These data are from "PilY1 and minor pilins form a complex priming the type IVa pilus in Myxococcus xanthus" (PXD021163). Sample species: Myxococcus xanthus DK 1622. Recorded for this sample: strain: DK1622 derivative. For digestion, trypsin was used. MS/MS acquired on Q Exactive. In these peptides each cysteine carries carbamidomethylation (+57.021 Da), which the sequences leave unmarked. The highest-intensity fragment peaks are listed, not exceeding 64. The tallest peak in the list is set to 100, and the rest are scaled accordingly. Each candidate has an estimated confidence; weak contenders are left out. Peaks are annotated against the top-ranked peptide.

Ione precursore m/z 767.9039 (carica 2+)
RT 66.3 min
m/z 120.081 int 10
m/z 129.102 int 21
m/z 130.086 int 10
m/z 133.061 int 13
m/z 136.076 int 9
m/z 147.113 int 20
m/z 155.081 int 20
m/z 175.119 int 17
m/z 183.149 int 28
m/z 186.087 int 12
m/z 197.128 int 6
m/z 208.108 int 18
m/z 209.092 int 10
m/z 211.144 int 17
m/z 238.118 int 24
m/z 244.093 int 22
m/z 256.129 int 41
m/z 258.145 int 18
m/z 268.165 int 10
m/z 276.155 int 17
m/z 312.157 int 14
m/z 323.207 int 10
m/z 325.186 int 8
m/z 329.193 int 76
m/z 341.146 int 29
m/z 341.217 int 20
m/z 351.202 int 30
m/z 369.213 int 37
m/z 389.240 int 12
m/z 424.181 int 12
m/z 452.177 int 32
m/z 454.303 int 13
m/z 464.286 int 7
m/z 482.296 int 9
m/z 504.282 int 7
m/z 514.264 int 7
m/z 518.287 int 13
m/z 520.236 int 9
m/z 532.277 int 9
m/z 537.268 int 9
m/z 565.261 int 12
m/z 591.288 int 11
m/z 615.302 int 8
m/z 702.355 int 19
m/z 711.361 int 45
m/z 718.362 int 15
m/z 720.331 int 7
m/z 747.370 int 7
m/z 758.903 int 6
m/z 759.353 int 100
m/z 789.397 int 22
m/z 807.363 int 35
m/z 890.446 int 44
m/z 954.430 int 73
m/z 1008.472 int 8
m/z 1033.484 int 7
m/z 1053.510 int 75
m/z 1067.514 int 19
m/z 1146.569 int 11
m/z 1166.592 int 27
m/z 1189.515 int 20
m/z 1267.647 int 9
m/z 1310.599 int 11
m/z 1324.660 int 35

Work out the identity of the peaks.
147.113 = y1 +K | 276.155 = y2 +E | 389.240 = y3 +I | 518.287 = y4 +E | 718.362 = y6 +AE | 789.397 = y7 +A | 890.446 = y8 +T | 1053.510 = y9 +Y | 1166.592 = y10 +I | 1267.647 = y11 +T | 1324.660 = y12 +G | 711.361 = y13 2+ +P | 211.144 = b2 +LP | 268.165 = b3 +G | 369.213 = b4 +T | 482.296 = b5 +I | 1146.569 = b11 | 129.102 = y1-H2O | 130.086 = y1-NH3 | 258.145 = y2-H2O | 702.355 = y13-H2O 2+ | 351.202 = b4-H2O | 464.286 = b5-H2O | 183.149 = a2 | 341.217 = a4 | 454.303 = a5 | 758.903 = precursor-H2O 2+ | 155.081 = internal PG | 238.118 = internal PGT-H2O | 256.129 = internal PGT | 532.277 = internal PGTIY | 136.076 = immonium Y

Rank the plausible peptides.
LPGTIYTAAEEIEK
Estimated confidence: 99%
Probably mixed in: QPDQIFSEFDGPR (2+), giving 175.119 = y1 | 329.193 = y3 | 341.146 = b3 | 591.288 = y5 | 720.331 = y6 | 807.363 = y7 | 954.430 = y8 | 1067.514 = y9 | 1310.599 = y11